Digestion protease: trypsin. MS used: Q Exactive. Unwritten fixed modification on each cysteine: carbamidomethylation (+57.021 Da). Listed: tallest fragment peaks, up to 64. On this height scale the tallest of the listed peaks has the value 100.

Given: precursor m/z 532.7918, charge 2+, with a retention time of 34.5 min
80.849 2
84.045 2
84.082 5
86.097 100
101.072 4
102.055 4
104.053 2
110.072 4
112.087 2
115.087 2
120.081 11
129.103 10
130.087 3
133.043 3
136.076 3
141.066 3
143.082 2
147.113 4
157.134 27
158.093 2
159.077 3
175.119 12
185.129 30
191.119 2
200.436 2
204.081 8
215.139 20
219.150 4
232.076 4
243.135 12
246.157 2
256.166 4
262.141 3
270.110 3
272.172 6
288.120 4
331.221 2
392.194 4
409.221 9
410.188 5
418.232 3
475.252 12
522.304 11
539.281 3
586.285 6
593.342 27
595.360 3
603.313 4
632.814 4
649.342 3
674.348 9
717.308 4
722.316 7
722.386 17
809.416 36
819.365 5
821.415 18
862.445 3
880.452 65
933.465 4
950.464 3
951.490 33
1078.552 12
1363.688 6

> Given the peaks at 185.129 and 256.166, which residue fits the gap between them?
The separation is 71.037, consistent with alanine (A) at residue mass 71.037.

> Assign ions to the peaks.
{"imm E-H2O": 84.045, "imm L/I": 86.097, "imm E": 102.055, "imm R-NH3": 112.087, "internal AA-CO": 115.087, "imm Y": 136.076, "internal AS-H2O": 141.066, "internal AA": 143.082, "a2": 157.134, "y1-NH3": 158.093, "internal AS": 159.077, "y1": 175.119, "b2": 185.129, "y2": 246.157, "b3": 256.166, "internal ASE-H2O": 270.110, "internal ASE": 288.120, "y3-NH3": 392.194, "y3": 409.221, "y4": 522.304, "y5": 593.342, "y6": 722.386, "y7": 809.416, "y8-H2O": 862.445, "y8": 880.452, "y9": 951.490}

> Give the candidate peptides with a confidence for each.
IAASEAIYAR - 99%
Probable co-eluting peptide: IEFAQGGVDK (2+, m/z 532.28): y1 147.113, b2 243.135, y2 262.141, y4 418.232, y5 475.252, y6 603.313, y7 674.348, y8 821.415, y9 950.464